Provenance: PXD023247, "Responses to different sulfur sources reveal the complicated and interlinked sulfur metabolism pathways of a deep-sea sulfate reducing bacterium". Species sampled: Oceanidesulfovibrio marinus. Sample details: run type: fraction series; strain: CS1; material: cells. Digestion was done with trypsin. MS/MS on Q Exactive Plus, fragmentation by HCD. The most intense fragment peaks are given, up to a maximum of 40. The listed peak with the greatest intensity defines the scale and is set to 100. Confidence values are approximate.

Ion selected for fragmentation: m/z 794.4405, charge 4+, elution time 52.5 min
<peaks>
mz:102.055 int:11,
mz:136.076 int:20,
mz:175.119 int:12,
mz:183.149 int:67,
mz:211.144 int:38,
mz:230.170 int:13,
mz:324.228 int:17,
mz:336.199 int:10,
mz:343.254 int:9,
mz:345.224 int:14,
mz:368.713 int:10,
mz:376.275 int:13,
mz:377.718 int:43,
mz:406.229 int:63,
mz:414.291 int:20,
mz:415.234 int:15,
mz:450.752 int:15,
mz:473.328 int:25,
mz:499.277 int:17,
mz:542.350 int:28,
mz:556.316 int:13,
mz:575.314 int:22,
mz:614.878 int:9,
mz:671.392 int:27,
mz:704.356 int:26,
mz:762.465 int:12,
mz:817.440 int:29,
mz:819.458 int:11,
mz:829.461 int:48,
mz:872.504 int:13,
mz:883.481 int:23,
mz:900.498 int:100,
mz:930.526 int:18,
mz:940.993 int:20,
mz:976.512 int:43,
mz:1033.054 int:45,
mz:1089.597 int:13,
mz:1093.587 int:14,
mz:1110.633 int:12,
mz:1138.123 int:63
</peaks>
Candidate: (+229.16)-LAQETGAPILADEK(+229.16)DAYLLETELGR (near certain)
Chemical formula: C135[13C]8H234N32[15N]2O46
Matched intensity: 75%
Cleavages seen: 18 of 24
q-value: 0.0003
Observed mass: 3173.733 Da
Residues whose order the peaks leave open: T5-G6, E13-A16, T21-E22, L23-G24
Annotation: 102.055 -> imm. E, 136.076 -> imm. Y, 175.119 -> y1, 183.149 -> int PI-CO, 211.144 -> int PI, 230.170 -> whole tag, 324.228 -> int PIL, 343.254 -> b1, 345.224 -> y3, 414.291 -> b2, 542.350 -> b3, 575.314 -> y5, 671.392 -> b4, 704.356 -> y6, 817.440 -> y7, 829.461 -> b6, 872.504 -> a7, 883.481 -> y13 2+, 900.498 -> b7, 930.526 -> y8, 940.993 -> y14 2+, 976.512 -> y15 2+, 1033.054 -> y16 2+, 1089.597 -> y17 2+, 1093.587 -> y9, 1110.633 -> b9, 1138.123 -> y18 2+